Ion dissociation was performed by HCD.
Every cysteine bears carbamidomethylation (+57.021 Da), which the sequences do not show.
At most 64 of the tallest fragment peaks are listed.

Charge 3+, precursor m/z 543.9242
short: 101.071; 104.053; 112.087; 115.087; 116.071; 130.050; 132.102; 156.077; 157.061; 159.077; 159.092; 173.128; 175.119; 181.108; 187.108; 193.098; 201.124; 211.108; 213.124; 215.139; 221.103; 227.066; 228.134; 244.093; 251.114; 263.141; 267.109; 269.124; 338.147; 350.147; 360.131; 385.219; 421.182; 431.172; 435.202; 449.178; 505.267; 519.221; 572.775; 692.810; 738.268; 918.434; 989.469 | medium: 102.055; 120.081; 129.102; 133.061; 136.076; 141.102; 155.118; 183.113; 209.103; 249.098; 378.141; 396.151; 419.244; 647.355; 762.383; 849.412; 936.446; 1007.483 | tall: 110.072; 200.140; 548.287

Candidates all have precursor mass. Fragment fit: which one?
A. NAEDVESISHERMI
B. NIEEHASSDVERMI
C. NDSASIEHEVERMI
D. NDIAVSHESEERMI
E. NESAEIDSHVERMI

B (NIEEHASSDVERMI).

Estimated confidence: 0.99
Identified fragments:
m/z 102.06: imm. E
m/z 104.05: imm. M
m/z 110.07: imm. H
m/z 112.09: imm. R-NH3
m/z 132.10: y1
m/z 159.08: internal AS
m/z 181.11: internal HA-CO
m/z 200.14: a2
m/z 209.10: internal HA
m/z 211.11: b2-NH3
m/z 228.13: b2
m/z 249.10: internal EH-H2O
m/z 263.14: y2
m/z 267.11: internal EH
m/z 338.15: internal EHA
m/z 378.14: internal EEH-H2O
m/z 385.22: internal VER
m/z 396.15: internal EEH
m/z 419.24: y3
m/z 548.29: y4
m/z 572.78: y10++
m/z 647.36: y5
m/z 692.81: y12-H2O++
m/z 762.38: y6
m/z 849.41: y7
m/z 918.43: y8-H2O
m/z 936.45: y8
m/z 989.47: y9-H2O
m/z 1007.48: y9